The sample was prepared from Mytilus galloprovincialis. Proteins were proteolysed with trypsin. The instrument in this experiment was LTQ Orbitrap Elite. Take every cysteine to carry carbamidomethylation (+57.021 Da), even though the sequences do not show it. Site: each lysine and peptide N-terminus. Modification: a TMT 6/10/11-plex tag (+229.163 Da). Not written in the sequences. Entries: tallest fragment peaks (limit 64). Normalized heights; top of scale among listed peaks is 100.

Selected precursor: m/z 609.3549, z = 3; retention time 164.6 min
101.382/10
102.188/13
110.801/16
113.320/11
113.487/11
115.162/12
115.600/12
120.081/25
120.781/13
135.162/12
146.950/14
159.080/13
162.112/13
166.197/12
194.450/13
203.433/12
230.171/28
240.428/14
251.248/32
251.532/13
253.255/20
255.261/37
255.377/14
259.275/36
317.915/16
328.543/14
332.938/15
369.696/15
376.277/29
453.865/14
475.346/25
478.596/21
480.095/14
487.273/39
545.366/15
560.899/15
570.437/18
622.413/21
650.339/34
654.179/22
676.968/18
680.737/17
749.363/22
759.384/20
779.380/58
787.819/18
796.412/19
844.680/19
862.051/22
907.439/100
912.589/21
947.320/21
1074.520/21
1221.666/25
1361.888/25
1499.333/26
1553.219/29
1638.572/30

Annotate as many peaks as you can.
y1 376.277
y2 475.346
y3 622.413
b2 487.273
b3 650.339
b4 779.380
b5 907.439
immonium F 120.081
whole tag 230.171

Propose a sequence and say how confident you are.
EQYEQILAFVK
Match probability: 0.99